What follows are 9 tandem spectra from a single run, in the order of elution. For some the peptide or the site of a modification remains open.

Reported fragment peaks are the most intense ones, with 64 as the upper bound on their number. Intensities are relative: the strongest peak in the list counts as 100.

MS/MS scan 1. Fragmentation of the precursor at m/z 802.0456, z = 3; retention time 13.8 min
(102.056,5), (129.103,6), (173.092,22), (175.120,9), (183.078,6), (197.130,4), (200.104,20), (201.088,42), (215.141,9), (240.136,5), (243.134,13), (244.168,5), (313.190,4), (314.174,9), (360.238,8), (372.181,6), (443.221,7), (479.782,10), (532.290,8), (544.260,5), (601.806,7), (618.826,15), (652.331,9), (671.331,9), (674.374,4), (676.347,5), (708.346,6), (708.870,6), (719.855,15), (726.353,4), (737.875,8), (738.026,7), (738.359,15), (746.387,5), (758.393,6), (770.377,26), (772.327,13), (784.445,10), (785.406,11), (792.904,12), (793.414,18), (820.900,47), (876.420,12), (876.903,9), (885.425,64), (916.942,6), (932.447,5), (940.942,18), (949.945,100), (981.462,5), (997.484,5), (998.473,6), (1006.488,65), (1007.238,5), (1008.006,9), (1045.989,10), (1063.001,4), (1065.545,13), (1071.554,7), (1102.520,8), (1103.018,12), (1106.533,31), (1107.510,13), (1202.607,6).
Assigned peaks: y16++ (916.942), y17++ (981.462), y19++ (1102.520), b2 (201.088), b4 (443.221), b7 (772.327), b17++ (949.945), y1-H2O (129.103), y6-H2O (758.393), y9-H2O++ (544.260), b2-H2O (183.078), b17-H2O++ (940.942), a2 (173.092), int(IEA) (314.174), int(EEI) (372.181), Imm-E (102.056), y19++ iso1 (1103.018)
Sequences that fit: {"AEEIEAEADLDLSNQRNTEEK": 0.35}
Probable co-eluting peptide: SVLTHGYVVDGDGRK, charge 2, m/z 801.92; its peaks: y3 (360.238), y5 (532.290), y7 (746.387), y10 (1065.545), b10 (1071.554)

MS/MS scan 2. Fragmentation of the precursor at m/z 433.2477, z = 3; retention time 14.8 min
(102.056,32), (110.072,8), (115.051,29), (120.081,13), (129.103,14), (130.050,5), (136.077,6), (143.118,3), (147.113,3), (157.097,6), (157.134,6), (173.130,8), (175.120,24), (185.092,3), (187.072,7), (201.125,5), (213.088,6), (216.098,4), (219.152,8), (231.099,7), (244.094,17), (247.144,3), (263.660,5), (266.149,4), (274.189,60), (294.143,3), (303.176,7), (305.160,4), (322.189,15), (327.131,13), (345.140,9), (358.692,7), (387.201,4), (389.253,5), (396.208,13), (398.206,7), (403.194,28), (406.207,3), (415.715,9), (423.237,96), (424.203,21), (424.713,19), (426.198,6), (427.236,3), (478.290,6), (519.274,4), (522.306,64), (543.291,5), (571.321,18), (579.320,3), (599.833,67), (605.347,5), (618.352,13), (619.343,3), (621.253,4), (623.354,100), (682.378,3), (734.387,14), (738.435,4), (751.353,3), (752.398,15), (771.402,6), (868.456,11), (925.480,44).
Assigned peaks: y1 (175.120), y2 (274.189), y8++ (478.290), y10++ (571.321), y11++ (599.833), b2 (157.097), y6-NH3 (738.435), b5-H2O (426.198), a2 (129.103), int(GGE) (244.094), int(GGET) (345.140), Imm-E (102.056)
Sequences that fit: {"VGGETVIRPDVR": 0.80}

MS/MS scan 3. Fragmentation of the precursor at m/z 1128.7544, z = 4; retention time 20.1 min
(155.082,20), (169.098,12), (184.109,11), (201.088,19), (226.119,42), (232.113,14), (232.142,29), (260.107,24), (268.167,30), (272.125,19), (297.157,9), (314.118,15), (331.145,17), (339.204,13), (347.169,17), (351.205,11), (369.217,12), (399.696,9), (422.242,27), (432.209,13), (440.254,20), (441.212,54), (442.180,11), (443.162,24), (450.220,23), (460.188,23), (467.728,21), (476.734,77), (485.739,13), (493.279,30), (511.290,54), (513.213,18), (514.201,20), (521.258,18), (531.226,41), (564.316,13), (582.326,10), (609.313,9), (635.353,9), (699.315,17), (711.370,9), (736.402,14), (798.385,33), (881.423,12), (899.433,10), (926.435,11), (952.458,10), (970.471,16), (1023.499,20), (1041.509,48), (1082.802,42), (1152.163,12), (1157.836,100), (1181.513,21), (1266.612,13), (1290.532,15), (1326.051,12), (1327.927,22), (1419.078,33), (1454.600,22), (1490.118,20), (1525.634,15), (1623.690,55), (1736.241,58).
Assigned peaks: nothing assigned
Sequences that fit: no peptide assigned

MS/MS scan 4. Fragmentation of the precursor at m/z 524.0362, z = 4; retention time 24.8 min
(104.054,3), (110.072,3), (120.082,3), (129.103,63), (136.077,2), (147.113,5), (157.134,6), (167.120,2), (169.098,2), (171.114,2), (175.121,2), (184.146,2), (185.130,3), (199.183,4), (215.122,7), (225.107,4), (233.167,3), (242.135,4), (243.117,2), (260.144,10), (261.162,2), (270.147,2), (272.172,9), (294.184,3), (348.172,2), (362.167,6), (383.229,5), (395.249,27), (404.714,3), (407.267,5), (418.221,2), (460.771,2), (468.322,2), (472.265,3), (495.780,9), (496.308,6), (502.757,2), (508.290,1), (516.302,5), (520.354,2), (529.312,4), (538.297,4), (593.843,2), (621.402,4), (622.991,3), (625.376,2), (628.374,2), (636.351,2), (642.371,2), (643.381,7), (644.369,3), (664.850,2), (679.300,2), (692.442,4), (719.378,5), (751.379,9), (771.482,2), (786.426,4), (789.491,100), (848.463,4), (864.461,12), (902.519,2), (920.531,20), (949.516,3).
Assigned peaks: nothing assigned
Sequences that fit: unknown

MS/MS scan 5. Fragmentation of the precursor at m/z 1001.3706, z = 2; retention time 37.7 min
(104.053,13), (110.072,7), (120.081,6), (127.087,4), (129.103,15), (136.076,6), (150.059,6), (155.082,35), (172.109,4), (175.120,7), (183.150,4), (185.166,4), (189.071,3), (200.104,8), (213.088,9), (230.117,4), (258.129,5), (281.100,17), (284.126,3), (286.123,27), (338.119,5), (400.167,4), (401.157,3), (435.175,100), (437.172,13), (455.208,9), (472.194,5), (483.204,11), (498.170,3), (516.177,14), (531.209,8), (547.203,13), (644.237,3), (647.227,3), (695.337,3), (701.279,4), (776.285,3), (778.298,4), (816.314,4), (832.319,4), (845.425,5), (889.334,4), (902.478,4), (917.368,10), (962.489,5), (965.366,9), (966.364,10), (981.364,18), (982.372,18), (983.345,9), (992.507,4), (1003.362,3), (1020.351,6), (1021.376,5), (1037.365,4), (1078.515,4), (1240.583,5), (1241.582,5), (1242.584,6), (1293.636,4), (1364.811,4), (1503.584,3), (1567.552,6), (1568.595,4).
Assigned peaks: nothing assigned
Sequences that fit: unassigned

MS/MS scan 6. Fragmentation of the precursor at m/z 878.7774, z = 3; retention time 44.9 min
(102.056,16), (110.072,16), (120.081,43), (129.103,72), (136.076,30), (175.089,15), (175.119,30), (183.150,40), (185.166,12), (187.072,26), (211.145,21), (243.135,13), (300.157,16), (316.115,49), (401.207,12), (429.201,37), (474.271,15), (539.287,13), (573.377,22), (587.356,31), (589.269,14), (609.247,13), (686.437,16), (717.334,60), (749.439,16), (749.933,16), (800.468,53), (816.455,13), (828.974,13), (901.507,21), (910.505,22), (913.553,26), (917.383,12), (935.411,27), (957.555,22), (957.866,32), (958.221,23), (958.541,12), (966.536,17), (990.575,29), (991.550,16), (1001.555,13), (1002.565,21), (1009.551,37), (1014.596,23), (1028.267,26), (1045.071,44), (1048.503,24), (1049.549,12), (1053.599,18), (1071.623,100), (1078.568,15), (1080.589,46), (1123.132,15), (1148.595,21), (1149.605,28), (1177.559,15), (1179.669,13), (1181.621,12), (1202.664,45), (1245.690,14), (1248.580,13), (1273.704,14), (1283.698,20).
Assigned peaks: nothing assigned
Sequences that fit: unassigned

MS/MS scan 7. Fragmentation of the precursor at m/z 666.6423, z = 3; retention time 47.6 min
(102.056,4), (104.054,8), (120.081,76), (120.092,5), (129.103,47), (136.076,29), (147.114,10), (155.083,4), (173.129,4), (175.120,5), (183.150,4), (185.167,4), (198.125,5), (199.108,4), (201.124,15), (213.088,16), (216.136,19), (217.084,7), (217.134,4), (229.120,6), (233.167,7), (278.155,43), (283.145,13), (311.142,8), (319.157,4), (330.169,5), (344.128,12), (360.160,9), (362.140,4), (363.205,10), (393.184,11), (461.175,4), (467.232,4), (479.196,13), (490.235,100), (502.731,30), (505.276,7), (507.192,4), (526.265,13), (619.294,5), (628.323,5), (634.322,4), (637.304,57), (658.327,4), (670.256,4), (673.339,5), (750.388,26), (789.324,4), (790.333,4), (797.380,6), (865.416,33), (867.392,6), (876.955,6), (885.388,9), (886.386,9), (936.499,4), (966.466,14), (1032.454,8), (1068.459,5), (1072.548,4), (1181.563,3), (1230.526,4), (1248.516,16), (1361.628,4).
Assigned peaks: nothing assigned
Sequences that fit: unidentified

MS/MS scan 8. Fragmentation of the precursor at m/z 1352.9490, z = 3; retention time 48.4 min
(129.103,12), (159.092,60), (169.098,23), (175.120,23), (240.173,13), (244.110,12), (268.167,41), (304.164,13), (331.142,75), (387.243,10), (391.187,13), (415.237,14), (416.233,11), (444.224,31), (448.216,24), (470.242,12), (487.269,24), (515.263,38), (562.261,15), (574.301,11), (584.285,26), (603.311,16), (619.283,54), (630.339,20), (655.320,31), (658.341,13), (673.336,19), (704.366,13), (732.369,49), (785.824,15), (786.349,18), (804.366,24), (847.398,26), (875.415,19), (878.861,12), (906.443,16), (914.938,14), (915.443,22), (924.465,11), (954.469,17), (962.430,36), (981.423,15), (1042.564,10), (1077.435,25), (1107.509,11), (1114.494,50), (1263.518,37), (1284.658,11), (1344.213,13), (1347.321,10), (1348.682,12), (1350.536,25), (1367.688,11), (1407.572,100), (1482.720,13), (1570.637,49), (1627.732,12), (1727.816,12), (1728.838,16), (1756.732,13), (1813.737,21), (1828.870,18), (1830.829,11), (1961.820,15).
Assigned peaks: nothing assigned
Sequences that fit: unidentified
Some peaks fit a peptide that may have been co-isolated: SGWLASAMASYKLDM(ox)VTPAVFGWYGSGEDDDLGNGSER, charge 3, m/z 1352.61; its peaks: y1 (175.120), y2 (304.164), b3 (331.142), b4 (444.224), y4 (448.216), b5 (515.263), y5 (562.261), y6 (619.283), b8 (804.366), y13 (1350.536), b16 (1727.816), y17 (1813.737), b17 (1828.870)

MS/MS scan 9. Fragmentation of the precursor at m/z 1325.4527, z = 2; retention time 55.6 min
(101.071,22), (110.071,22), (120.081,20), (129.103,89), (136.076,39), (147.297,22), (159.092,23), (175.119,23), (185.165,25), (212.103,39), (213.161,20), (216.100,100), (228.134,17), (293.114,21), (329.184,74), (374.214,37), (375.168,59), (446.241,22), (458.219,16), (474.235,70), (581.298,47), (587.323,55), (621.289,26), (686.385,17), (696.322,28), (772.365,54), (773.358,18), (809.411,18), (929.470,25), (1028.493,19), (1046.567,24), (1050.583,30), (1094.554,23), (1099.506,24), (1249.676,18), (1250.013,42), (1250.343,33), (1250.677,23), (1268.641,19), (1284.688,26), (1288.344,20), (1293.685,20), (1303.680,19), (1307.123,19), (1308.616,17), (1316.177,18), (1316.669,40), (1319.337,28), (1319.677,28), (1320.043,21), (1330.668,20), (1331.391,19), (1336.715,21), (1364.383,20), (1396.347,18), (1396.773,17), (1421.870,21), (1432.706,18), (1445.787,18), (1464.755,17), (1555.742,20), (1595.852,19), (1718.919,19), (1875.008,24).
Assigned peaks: nothing assigned
Sequences that fit: no peptide assigned

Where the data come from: The study covers Nitratidesulfovibrio vulgaris str. Hildenborough and Methanococcus maripaludis S2. The study examines how membrane proteins change when the methanogenic archaeon Methanococcus maripaludis grows in syntrophic coculture with the bacterium Desulfovibrio vulgaris. Monocultures of each partner and cocultures were grown anaerobically in CCMA medium to stationary phase, in 5 biological replicates each, and analysed by label-free proteomics. Experimental condition: material: whole cells; medium: CCMA medium, anaerobic, 37 °C; time: stationary phase. The digesting enzyme was trypsin. The measurements used Orbitrap Exploris 480 as the mass spectrometer and HCD for fragmentation.